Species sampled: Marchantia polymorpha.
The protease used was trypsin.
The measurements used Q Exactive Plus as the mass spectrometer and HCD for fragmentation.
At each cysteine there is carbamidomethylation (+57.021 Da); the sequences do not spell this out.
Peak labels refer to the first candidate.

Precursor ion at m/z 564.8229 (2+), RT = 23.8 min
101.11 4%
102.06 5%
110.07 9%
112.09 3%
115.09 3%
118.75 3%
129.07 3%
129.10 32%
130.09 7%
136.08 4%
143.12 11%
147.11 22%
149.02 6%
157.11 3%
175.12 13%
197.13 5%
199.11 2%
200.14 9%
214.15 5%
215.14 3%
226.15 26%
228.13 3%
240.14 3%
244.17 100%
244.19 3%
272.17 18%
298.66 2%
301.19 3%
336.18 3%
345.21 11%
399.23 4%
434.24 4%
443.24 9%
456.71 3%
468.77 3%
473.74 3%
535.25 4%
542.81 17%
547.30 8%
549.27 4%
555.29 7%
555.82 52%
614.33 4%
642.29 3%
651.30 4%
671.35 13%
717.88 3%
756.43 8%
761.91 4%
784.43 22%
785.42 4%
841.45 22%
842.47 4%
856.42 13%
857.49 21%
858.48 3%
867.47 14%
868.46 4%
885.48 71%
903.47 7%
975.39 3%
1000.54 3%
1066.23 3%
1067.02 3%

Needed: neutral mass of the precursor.
1127.631 Da, which is the difference m/z − 1.00728 multiplied by 2.

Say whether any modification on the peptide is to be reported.
Modifications to report: none.

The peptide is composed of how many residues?
10 residues in total.

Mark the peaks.
* 101.11 = Imm-K
* 102.06 = Imm-E
* 112.09 = Imm-R-NH3
* 129.10 = y1-H2O
* 130.09 = y1-NH3
* 147.11 = y1
* 197.13 = int(LT-H2O)
* 199.11 = int(TP)
* 215.14 = int(LT)
* 226.15 = y2-H2O
* 244.17 = y2
* 298.66 = b5-H2O 2+
* 336.18 = b6 2+
* 345.21 = y3
* 399.23 = b3
* 434.24 = b8-H2O 2+
* 443.24 = b8 2+
* 555.82 = p-H2O 2+
* 614.33 = b5
* 671.35 = b6
* 756.43 = a7
* 784.43 = b7
* 857.49 = a8
* 867.47 = b8-H2O
* 868.46 = b8-NH3
* 885.48 = b8

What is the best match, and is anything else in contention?
RLESQGLTPK
How sure: 0.99

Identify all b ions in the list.
b3, b5, b6, b7 and b8.

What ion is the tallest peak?
The peak at m/z 244.17 comes from y2, that is, the last 2 residues (PK), charge 1+.

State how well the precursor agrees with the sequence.
Theory gives m/z 564.8222; the error is then +1.2 ppm.